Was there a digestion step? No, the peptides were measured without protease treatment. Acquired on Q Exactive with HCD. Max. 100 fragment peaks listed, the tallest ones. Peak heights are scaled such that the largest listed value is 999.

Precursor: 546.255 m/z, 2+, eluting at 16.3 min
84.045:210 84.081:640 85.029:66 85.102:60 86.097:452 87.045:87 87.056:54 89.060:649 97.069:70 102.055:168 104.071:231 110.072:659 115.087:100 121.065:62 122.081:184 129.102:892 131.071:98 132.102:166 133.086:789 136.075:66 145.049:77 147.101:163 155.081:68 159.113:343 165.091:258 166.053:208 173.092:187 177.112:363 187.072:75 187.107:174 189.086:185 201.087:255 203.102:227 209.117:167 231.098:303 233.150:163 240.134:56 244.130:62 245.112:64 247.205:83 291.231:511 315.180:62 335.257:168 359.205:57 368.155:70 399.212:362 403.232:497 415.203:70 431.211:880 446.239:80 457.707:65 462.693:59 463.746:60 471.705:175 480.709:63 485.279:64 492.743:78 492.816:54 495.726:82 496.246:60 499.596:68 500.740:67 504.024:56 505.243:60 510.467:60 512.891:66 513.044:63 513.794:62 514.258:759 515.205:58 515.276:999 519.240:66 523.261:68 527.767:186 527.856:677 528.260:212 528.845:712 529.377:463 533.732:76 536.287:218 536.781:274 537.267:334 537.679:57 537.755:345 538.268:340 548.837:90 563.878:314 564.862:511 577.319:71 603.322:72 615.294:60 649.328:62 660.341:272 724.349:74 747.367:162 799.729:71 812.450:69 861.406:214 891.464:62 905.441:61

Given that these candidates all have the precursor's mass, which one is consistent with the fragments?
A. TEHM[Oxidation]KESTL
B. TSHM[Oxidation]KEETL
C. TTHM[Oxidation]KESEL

A
b and y ions matched in the spectrum: 10 for A, 5 for B and 5 for C.

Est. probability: 0.98
Assignments:
431.211,y(7)^2
514.258,precursor-CH4SO^2
110.072,imm H
84.081,imm K-NH3
86.097,imm L/I
399.212,y(7)-CH4SO^2
231.098,b(2)
203.102,a(2)
861.406,y(7)
84.045,imm E-H2O
471.705,b(8)-H2O^2
102.055,imm E
132.102,y(1)
233.150,y(2)
495.726,y(8)^2
724.349,y(6)
577.319,y(5)
368.155,b(3)
480.709,b(8)^2